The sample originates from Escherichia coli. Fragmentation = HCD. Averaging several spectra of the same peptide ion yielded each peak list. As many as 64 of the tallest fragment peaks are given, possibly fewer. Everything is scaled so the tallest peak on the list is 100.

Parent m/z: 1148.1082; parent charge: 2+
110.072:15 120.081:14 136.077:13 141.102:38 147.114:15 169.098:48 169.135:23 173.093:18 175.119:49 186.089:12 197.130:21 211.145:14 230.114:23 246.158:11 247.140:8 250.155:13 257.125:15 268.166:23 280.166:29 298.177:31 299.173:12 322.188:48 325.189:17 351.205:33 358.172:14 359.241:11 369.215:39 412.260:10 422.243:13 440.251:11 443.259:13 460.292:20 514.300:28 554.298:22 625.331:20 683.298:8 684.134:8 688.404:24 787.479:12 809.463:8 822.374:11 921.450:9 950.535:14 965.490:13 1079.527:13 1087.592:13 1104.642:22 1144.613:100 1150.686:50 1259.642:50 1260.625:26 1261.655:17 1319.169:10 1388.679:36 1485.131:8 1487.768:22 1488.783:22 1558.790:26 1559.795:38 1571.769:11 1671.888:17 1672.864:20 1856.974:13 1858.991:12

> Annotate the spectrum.
110.072 [immonium H] | 136.077 [immonium Y] | 141.102 [a2] | 169.098 [b2] | 175.119 [y1] | 230.114 [internal TAG] | 246.158 [y2] | 250.155 [b3-H2O] | 257.125 [internal AGQ] | 268.166 [b3] | 280.166 [internal PVT-H2O] | 298.177 [internal PVT] | 299.173 [internal GQL] | 351.205 [b4-H2O] | 358.172 [internal TAGQ] | 359.241 [y3] | 369.215 [b4] | 412.260 [a5] | 422.243 [b5-H2O] | 440.251 [b5] | 443.259 [y4-NH3] | 460.292 [y4] | 554.298 [internal PVTAGQ] | 625.331 [b7] | 688.404 [y6] | 787.479 [y7] | 809.463 [b9] | 950.535 [y8] | 1087.592 [y9] | 1144.613 [y10]

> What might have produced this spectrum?
APVTAGQLAVENGHYVVETLAR
Estimated confidence: very strong

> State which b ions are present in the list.
b2, b3, b4, b5, b7 and b9.

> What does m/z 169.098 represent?
m/z: 169.098 | Ion: b2 | Description: the first 2 residues (AP), charge 1+

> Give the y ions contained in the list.
y1, y2, y3, y4, y6, y7, y8, y9 and y10.